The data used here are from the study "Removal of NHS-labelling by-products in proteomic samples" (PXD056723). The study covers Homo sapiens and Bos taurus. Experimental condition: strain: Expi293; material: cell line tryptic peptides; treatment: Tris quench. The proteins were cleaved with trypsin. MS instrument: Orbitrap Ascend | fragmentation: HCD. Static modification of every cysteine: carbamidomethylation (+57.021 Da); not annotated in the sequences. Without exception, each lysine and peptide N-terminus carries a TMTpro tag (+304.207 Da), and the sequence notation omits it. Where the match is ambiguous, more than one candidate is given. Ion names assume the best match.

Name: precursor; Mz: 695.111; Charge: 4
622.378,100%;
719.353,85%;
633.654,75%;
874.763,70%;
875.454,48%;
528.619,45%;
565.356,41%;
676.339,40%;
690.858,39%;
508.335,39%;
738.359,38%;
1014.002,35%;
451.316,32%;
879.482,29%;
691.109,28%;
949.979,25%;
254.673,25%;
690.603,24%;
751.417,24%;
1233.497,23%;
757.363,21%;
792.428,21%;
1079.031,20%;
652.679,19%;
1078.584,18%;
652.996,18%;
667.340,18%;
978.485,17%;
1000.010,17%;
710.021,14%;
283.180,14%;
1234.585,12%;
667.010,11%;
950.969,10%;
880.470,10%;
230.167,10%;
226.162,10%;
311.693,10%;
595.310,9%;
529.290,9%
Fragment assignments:
* 451.316 = y1
* 226.162 = y1(2+)
* 508.335 = y2
* 254.673 = y2(2+)
* 565.356 = y3
* 283.180 = y3(2+)
* 622.378 = y4
* 311.693 = y4(2+)
* 751.417 = y5
* 879.482 = y7
* 792.428 = b10(2+)
* 528.619 = b10(3+)
* 595.310 = b12(3+)
* 949.979 = b13(2+)
* 633.654 = b13(3+)
* 978.485 = b14(2+)
* 1014.002 = b15(2+)
* 676.339 = b15(3+)
* 719.353 = b16(3+)
* 738.359 = b17(3+)
* 757.363 = b18(3+)
* 690.603 = precursor-H2O(4+)
* 690.858 = precursor-NH3(4+)
* 691.109 = precursor-NH3(4+) 13C
Best candidate: RLQQQQRPEDAEDGAEGGGK (90%)
PTMs: only the fixed ones; Molecular formula: C102[13C]14H191N33[15N]4O41; Bonds covered: 9 of 19; Organism: Homo sapiens; Residues the ladder does not order: R1-D10, A11-E12